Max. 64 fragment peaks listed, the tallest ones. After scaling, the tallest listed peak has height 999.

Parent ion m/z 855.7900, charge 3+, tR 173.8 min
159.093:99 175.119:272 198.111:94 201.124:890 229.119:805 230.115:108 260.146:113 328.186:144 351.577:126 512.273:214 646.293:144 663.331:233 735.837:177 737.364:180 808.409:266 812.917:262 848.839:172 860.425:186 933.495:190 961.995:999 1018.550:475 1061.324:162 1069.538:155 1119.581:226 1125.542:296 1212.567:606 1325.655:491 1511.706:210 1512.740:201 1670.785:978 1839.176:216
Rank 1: DLVTTLGGALLWLSGHAGTQ(+0.98)AQGAAR [toss-up] or DLVTTLGGALLWLSGHAGTQAQ(+0.98)GAAR [toss-up]
Protein match: Thymidine phosphorylase (TYMP, P19971) | Residues: 304-329 | Observed mass: 2564.348 Da
Assigned peaks, taking the likeliest candidate:
159.093 99 imm(W)
175.119 272 y1
198.111 94 unknown
201.124 890 a2
229.119 805 b2
230.115 108 int AGT
260.146 113 unknown
328.186 144 b3
351.577 126 unknown
512.273 214 b5-H2O
646.293 144 unknown
663.331 233 y14++
735.837 177 unknown
737.364 180 unknown
808.409 266 unknown
812.917 262 y16++
848.839 172 unknown
860.425 186 y9
933.495 190 y19++
961.995 999 y20++
1018.550 475 y21++
1061.324 162 unknown
1069.538 155 unknown
1119.581 226 y23++
1125.542 296 y12
1212.567 606 y13
1325.655 491 y14
1511.706 210 y15
1512.740 201 unknown
1670.785 978 unknown
1839.176 216 unknown

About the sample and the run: Derived from Homo sapiens. Sample details: material: monocyte culture supernatant (secretome); method: SDS-PAGE in-gel digest, nanoLC-MS/MS Q Exactive HCD, label-free. The protease here was trypsin. The spectra were recorded with HCD fragmentation.